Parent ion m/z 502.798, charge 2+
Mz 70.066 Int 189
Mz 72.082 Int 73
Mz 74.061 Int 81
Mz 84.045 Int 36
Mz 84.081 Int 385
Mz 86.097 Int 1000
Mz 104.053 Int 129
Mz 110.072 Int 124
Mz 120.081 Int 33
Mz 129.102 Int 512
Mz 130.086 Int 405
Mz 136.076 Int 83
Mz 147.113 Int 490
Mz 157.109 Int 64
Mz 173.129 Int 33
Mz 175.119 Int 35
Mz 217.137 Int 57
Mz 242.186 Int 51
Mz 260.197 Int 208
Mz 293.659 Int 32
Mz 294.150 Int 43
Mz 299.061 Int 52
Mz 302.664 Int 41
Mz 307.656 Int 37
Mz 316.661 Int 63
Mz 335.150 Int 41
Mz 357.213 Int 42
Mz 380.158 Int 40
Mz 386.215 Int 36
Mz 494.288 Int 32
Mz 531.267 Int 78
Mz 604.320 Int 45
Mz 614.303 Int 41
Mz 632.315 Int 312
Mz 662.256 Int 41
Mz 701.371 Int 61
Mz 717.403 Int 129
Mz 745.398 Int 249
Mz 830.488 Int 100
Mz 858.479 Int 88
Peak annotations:
mz,ion
70.066,immonium P
74.061,immonium T
84.081,immonium K-NH3
86.097,immonium L/I
129.102,y1-H2O
130.086,y1-NH3
136.076,immonium Y
147.113,y1
242.186,y2-H2O
260.197,y2
307.656,b5-H2O^2+
316.661,b5^2+
494.288,prec-NH3^2+
531.267,b4
604.320,a5
614.303,b5-H2O
632.315,b5
717.403,a6
745.398,b6
830.488,a7
858.479,b7
Peptide call: RPYNTLLK (prob. 99%)
PTMs: none | Molecular formula: C46H77N13O12 | Share of listed intensity explained: 82% | Taxon: Dicentrarchus labrax | Order not fixed by the main ion series: R1-N4

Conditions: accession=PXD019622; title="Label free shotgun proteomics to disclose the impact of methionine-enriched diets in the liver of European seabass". Derived from Dicentrarchus labrax. Sample conditions: material: liver; time: 85 days of feeding. Enzyme: trypsin. Source instrument: Q Exactive.